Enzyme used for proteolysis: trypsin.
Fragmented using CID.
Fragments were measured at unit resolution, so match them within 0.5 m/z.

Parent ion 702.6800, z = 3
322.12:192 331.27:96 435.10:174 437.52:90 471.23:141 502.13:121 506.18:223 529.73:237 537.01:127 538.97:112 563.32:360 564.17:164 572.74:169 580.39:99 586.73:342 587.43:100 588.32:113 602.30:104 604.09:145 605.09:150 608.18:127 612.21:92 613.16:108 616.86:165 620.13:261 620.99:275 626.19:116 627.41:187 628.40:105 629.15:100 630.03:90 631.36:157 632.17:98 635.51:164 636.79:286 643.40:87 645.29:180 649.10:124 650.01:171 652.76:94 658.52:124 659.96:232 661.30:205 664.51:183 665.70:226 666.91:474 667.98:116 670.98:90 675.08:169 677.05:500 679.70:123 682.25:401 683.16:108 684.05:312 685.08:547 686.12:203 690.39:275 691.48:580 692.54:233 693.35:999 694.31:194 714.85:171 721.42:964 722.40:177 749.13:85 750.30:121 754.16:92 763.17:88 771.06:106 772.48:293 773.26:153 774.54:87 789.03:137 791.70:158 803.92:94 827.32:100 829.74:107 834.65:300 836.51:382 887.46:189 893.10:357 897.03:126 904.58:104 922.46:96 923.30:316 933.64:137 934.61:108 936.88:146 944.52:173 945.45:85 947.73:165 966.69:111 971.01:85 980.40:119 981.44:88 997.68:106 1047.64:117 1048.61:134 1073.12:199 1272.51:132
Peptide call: DQDDWINSVAAGLGTGALFR
How sure: 99%
Calculated mass: 2105.0178 Da | Cleavages seen: 10 of 19 | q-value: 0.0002 | Observed mass: 2105.018 Da
Interpreted peaks: [(693.35, "b13++"), (721.42, "y7"), (836.51, "b17++"), (563.32, "y5"), (893.10, "b18++"), (834.65, "y8"), (772.48, "b15++"), (636.79, "b12++"), (506.18, "y4"), (322.12, "y2"), (887.46, "b7"), (664.51, "y6"), (722.40, "y7 isotope"), (572.74, "b10++"), (564.17, "y5 isotope"), (1272.51, "b12"), (966.69, "b19++")]